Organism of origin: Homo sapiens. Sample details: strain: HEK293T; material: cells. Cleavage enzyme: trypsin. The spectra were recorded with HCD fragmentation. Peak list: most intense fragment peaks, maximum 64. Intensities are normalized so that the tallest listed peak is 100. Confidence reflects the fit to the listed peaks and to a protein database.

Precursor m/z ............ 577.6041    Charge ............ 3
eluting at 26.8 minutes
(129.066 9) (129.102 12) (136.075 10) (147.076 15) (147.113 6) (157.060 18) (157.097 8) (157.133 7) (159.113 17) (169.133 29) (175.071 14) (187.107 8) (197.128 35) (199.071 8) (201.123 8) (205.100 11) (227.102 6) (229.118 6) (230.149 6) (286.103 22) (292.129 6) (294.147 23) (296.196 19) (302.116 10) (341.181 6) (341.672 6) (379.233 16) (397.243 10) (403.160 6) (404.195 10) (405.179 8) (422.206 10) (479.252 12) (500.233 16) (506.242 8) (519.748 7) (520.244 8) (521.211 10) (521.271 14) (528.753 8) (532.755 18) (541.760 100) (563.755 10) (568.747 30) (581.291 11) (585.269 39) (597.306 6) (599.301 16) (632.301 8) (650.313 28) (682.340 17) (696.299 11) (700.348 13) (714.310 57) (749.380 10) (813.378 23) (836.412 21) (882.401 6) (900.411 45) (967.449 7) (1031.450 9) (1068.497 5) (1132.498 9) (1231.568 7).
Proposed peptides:
  SSEPVVTMSVEYQM[Oxidation]K	0.99
Elemental formula: C73H119N17O27S2 | Precursor mass error: +0.1 ppm | Share of listed intensity explained: 68% | Protein match: Protein SON (SON, P18583) | Location: 259-273 | Organism: Homo sapiens | Precursor neutral mass: 1729.790 Da | Residues whose order the peaks leave open: E3-V5
What each peak is:
714.310: y5
900.411: y7
585.269: y4
197.128: PV internal
169.133: PV-CO internal
650.313: y5-CH4SO
813.378: y6
294.147: y2
286.103: b3-H2O
836.412: y7-CH4SO
296.196: PVV internal
157.060: b2-H2O
682.340: b7-H2O
159.113: SV-CO internal
500.233: b5
599.301: b6
147.076: a2
521.271: y4-CH4SO
175.071: b2
700.348: b7
129.102: y1-H2O
581.291: b6-H2O
696.299: y5-H2O
404.195: y3-H2O
749.380: y6-CH4SO
136.075: Imm-Y
397.243: PVVT internal
422.206: y3
1132.498: y9
1031.450: y8
405.179: y3-NH3
187.107: SV internal
201.123: VT internal
967.449: y8-CH4SO
1231.568: y10
882.401: y7-H2O
147.113: y1
230.149: y2-CH4SO
227.102: EP internal
229.118: VE internal
292.129: YQ internal
1068.497: y9-CH4SO